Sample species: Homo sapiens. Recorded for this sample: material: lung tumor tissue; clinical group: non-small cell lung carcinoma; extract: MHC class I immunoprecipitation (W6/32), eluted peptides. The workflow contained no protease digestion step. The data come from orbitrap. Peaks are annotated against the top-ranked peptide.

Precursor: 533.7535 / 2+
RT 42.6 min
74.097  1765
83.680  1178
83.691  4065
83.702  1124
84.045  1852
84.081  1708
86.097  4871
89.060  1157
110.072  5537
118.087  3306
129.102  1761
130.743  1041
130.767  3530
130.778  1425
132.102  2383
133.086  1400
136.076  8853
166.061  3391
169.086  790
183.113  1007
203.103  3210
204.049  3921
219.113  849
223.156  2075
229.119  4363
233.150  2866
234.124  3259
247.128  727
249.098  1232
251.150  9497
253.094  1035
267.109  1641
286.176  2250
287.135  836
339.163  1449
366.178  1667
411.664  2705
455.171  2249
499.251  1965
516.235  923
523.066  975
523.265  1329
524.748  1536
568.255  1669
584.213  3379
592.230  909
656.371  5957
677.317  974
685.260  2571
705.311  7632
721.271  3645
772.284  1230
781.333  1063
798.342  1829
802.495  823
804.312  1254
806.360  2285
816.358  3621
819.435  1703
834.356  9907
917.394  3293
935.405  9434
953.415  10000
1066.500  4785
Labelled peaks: [(132.102, "y1 +L"), (233.150, "y2 +T"), (499.251, "y4 +HE"), (816.358, "y7 +DAM"), (953.415, "y8 +H"), (251.150, "b2 +LH"), (366.178, "b3 +D"), (219.113, "b4 2+ +A"), (568.255, "b5 +M"), (705.311, "b6 +H"), (834.356, "b7 +E"), (935.405, "b8 +T"), (798.342, "y7-H2O"), (917.394, "b8-H2O"), (223.156, "a2"), (677.317, "a6"), (806.360, "a7"), (524.748, "prec-H2O 2+"), (1066.500, "prec"), (249.098, "int HE-H2O"), (253.094, "int HD"), (267.109, "int HE"), (455.171, "int HDAM"), (84.045, "imm E-H2O"), (86.097, "imm L/I"), (110.072, "imm H")]
Proposed peptide: LHDAMHETL
Match confidence: 99%
Modifications: none | Formula: C45H71N13O15S | Monoisotopic mass: 1065.4913 Da | Share of listed intensity explained: 53% | Backbone bonds with an ion: 8 of 8 | Protein match: Collagen alpha-3(VI) chain (COL6A3, P12111) | Stretches of unproven order: none